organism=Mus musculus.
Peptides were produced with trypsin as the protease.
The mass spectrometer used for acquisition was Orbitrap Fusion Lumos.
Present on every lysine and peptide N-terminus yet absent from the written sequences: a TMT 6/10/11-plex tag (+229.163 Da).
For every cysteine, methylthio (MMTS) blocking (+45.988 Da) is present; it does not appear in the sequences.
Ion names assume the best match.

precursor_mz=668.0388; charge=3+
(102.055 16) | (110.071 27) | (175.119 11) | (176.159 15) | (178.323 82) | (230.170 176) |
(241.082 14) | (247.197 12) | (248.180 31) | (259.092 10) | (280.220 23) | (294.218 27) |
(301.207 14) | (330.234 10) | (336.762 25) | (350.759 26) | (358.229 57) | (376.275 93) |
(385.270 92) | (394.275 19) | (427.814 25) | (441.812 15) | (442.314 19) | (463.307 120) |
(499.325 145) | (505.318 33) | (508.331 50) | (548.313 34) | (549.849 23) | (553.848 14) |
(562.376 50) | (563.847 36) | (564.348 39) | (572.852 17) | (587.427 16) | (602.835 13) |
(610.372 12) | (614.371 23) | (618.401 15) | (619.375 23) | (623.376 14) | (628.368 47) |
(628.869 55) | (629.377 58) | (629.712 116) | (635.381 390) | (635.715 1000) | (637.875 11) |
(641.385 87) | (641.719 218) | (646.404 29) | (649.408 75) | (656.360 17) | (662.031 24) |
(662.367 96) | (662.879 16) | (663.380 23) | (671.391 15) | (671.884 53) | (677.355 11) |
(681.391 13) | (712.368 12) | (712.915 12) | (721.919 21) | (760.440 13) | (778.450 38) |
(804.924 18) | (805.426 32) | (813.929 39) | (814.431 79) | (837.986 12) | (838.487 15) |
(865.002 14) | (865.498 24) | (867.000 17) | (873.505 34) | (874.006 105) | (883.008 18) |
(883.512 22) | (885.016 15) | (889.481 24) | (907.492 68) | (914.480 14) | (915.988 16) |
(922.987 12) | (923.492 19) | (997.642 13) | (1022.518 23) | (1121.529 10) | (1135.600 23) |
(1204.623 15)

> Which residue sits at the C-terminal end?
That is lysine (K).

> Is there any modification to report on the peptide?
Yes. Modification(s): phosphorylation on S3.

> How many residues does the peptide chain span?
Number of residues: 11.

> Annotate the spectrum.
376.275 is y1 +K, 463.307 is y2 +S, 562.376 is y3 +V, 649.408 is y4 +S, 778.450 is y5 +E, 907.492 is y6 +E, 1022.518 is y7 +D, 1135.600 is y8 +L, 587.427 is b1 +K, 294.218 is b1 2+, 350.759 is b2 2+ +L, 548.313 is b5 2+ +S[Phospho]LD, 677.355 is b7 2+ +EE, 813.929 is b10 2+ +SVS, 760.440 is y5-H2O, 889.481 is y6-H2O, 1204.623 is y9-H3PO4, 385.270 is b3-H3PO4 2+, 441.812 is b4-H3PO4 2+, 997.642 is b5-H3PO4, 499.325 is b5-H3PO4 2+, 563.847 is b6-H3PO4 2+, 628.368 is b7-H3PO4 2+, 671.884 is b8-H3PO4 2+, 804.924 is b10-H2O 2+, 635.381 is p-H3PO4 3+, 662.031 is p-H2O 3+, 662.367 is p-NH3 3+, 102.055 is immonium E, 230.170 is intact tag, 564.348 is b6-H3PO4 2+ iso1, 628.869 is b7-H3PO4 2+ iso1, 805.426 is b10-H2O 2+ iso1

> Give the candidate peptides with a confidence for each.
KLS[Phospho]LDEESVSK
ID confidence: 99%

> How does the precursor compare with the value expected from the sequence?
The calculated m/z is 668.0407, so the error is -2.9 ppm.

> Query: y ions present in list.
y1, y2, y3, y4, y5, y6, y7 and y8.